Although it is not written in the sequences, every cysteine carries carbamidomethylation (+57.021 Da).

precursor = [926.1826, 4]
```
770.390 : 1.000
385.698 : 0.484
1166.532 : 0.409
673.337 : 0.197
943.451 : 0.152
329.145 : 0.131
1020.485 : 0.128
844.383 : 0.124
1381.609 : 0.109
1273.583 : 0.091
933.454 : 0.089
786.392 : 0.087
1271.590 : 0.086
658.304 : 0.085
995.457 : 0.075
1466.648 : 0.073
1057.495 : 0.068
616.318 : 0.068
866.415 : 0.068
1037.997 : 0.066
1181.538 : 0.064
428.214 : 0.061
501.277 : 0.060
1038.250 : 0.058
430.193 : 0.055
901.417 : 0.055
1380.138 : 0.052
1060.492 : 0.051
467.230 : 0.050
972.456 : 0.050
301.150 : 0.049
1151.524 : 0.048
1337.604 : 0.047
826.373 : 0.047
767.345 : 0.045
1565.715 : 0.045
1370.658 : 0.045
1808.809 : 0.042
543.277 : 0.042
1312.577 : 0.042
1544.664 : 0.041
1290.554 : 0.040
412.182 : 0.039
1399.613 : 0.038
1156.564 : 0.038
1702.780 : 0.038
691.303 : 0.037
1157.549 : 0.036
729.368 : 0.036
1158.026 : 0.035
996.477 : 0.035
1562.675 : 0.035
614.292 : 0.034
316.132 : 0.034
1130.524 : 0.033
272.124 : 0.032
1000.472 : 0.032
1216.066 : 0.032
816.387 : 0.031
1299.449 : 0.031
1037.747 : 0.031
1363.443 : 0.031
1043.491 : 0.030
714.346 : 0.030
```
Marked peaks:
616.32,y6
673.34,y7
770.39,y8
385.70,y8++
933.45,y9
467.23,y9++
1020.49,y10
1151.52,y11
1337.60,y12
1466.65,y13
1565.72,y14
1702.78,y15
1060.49,y19++
1166.53,y21++
1216.07,y22++
1273.58,y23++
901.42,y25+++
1380.14,y26++
301.15,b3
430.19,b4
543.28,b5
658.30,b6
844.38,b7
943.45,b8
1000.47,b9
1057.50,b10
1156.56,b11
1271.59,b12
1370.66,b13
1158.03,y21-NH3++
412.18,b4-H2O
826.37,b7-H2O
816.39,a7
272.12,int GVD
316.13,int EW
329.15,int QAE
What it could be:
1) TQAELDWVGGVDVPDAQFAHVEWMSYPGGAQNAR	almost certain
Share of listed intensity explained: 75%
Backbone bonds with an ion: 22 of 33
Protein: Rhodanese-like domain-containing protein (H16_A2336, Q0K989)
Location: 48-81
Probably mixed in: NMITGAAQMDGAILVCSAADGPMPQTR [z=3] - y4 501.28, y6 729.37, y7 786.39, y9 972.46, y10 1043.49, y11 1130.52, y12 1290.55

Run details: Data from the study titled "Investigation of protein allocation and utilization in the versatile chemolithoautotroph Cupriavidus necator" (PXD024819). The sample derives from Cupriavidus necator H16. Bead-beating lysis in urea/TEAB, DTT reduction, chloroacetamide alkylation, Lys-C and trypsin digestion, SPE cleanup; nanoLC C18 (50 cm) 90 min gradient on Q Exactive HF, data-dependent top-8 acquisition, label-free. Sample details: strain: H16 (DSM 428); genome: GCA_000009285.2; material: whole cells; setting: chemostat steady state; medium: minimal medium, ammonium limitation (fructose carbon source); dilution rate: 0.20 per hour. Protease for the digest: trypsin. Acquisition: HCD on Q Exactive HF.